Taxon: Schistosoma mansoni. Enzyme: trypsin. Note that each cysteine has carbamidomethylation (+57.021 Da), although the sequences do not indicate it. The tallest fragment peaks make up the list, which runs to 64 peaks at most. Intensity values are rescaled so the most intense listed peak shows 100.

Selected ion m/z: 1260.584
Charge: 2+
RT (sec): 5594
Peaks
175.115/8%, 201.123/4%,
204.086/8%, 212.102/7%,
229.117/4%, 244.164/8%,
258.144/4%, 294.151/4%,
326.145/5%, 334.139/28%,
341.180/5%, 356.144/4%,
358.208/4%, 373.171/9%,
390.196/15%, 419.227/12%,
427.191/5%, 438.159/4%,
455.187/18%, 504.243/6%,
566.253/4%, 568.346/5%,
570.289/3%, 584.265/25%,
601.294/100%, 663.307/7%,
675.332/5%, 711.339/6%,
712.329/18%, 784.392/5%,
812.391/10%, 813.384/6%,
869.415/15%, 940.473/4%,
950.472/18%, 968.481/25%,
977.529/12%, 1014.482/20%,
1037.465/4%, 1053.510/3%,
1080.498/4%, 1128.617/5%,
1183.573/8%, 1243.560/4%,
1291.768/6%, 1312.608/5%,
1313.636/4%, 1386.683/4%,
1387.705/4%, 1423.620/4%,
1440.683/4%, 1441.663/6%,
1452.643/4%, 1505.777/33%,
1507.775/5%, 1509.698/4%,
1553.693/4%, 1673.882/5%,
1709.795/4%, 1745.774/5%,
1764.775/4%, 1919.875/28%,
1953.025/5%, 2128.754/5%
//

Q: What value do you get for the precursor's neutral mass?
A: Result 2519.153 Da; calc: (m/z − 1.00728) × 2.

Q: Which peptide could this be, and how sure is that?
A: {"FADILDHGVTNEQSTYQPNNEK": 0.99}

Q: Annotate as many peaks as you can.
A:
internal VT 201.12
internal PN 212.10
internal DI 229.12
y_2-H2O 258.14
internal PNN 326.15
b_3 334.14
y_3-NH3 373.17
y_3 390.20
internal PNNE 455.19
y_4 504.24
y_5-NH3 584.27
y_5 601.29
b_6 675.33
y_6-H2O 711.34
y_6-NH3 712.33
b_7 812.39
b_8 869.42
b_9-H2O 950.47
b_9 968.48
y_18++ 1037.47
y_9 1080.50
b_11 1183.57
b_12 1312.61
b_13 1440.68
b_14-H2O 1509.70
b_17 1919.88

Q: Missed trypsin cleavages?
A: None were missed.

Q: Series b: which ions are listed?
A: b3, b6, b7, b8, b9, b11, b12, b13 and b17.

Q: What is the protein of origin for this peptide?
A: Large ribosomal subunit protein eL6 (A0A5K4FBP0), residues 1365 to 1386.

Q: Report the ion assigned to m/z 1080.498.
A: The ion y_9 gives the peak at m/z 1080.498; it corresponds to the last 9 residues (STYQPNNEK), charge 1+.